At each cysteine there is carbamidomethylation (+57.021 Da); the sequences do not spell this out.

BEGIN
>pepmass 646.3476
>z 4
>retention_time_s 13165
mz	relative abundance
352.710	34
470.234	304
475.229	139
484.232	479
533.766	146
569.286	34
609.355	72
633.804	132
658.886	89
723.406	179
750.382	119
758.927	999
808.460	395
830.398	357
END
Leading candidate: TLDRDAASHVAEVLSEALPYIRR - probable
Formula: C112H184N34O36 | Monoisotopic mass: 2581.3612 Da | Backbone bonds with an ion: 7 of 22 | Taxon: Pseudomonas putida
Interpreted peaks:
352.71  y5++
609.36  y10++
658.89  y11++
723.41  y12++
758.93  y13++
808.46  y14++
830.40  b8
484.23  b9++
533.77  b10++
569.29  b11++
633.80  b12++
475.23  b9-H2O++

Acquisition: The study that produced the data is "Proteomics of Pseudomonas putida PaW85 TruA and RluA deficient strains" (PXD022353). Species: Pseudomonas putida KT2440. Proteins were proteolysed with trypsin. Analysis was carried out on LTQ Orbitrap XL.